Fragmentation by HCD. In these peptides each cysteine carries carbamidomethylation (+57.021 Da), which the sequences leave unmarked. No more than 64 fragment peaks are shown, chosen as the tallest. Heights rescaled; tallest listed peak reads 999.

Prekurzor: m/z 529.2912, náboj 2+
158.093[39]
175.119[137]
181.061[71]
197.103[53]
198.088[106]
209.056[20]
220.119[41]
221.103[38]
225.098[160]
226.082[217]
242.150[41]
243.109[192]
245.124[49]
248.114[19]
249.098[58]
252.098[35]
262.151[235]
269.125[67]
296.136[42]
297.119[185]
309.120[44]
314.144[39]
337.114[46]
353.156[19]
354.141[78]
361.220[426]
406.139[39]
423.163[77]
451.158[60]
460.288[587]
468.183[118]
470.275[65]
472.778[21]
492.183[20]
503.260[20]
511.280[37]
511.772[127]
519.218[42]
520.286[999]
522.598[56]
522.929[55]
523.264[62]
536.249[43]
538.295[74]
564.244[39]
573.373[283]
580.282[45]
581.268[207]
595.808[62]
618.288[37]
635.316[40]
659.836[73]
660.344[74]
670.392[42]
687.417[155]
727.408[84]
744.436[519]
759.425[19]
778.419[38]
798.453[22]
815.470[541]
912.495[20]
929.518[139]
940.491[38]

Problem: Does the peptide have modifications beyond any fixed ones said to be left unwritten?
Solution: The answer is no.

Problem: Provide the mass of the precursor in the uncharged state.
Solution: 1056.568 Da, found by subtracting 1.00728 from the m/z and multiplying the difference by 2.

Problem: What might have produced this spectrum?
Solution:
  QNAGNIVVSR, 0.99

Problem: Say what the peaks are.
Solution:
158.093	y1-NH3
175.119	y1
225.098	b2-H2O
226.082	b2-NH3
243.109	b2
245.124	y2-NH3
262.151	y2
296.136	b3-H2O
297.119	b3-NH3
314.144	b3
353.156	b4-H2O
354.141	b4-NH3
361.220	y3
460.288	y4
468.183	b5-NH3
520.286	prec-H2O 2+
573.373	y5
580.282	b6-H2O
581.268	b6-NH3
670.392	y6-NH3
687.417	y6
727.408	y7-NH3
744.436	y7
778.419	b8-H2O
798.453	y8-NH3
815.470	y8
912.495	y9-NH3
929.518	y9